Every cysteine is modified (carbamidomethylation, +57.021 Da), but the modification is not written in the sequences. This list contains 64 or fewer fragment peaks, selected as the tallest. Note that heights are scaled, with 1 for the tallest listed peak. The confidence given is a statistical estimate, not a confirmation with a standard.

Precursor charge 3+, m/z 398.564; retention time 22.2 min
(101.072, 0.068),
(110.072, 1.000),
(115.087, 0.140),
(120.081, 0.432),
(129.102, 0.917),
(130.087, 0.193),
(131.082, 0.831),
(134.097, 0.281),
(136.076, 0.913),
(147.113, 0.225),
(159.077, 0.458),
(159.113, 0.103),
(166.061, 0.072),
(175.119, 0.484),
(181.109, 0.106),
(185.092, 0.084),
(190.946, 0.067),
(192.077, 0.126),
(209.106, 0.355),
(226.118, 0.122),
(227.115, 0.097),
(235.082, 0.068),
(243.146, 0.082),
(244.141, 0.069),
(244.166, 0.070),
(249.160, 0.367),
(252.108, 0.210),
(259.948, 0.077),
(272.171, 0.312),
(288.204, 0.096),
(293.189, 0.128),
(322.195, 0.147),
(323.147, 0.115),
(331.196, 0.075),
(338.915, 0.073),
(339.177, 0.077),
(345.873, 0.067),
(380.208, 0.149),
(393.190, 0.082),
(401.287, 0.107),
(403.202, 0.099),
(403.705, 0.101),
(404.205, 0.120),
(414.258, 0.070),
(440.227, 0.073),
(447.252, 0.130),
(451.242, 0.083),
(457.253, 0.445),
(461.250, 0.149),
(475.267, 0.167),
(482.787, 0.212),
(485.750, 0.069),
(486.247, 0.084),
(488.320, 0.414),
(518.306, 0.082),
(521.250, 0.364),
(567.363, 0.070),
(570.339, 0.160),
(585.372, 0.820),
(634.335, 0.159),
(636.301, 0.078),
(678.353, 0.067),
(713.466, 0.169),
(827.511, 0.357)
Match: SAAHNKPSLIR
Match confidence: almost certain, 99%
Mods: none; Calculated monoisotopic mass: 1192.6677 Da; Explained intensity: 41%; Backbone bonds with an ion: 9 of 10; Source protein: Cullin-associated NEDD8-dissociated protein 1 (CAND1, Q86VP6); Neutral mass: 1192.670 Da; Residues the ladder does not order: S1-A2
Fragment ions: 110.072 -> imm. H, 131.082 -> a2, 159.077 -> b2, 175.119 -> y1, 288.204 -> y2, 293.189 -> y5 2+, 322.195 -> y8 3+, 323.147 -> internal AHN, 345.873 -> y9 3+, 401.287 -> y3, 414.258 -> y7 2+, 451.242 -> internal AHNK, 482.787 -> y8 2+, 488.320 -> y4, 518.306 -> y9 2+, 567.363 -> y5-H2O, 585.372 -> y5, 713.466 -> y6, 827.511 -> y7

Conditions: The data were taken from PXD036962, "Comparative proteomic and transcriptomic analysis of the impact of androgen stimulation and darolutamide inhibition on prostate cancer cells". Source species: Homo sapiens. The sample: strain: VCaP; material: prostate cancer cell line. Cleaved with trypsin. Spectra from Q Exactive Plus, fragmentation method HCD.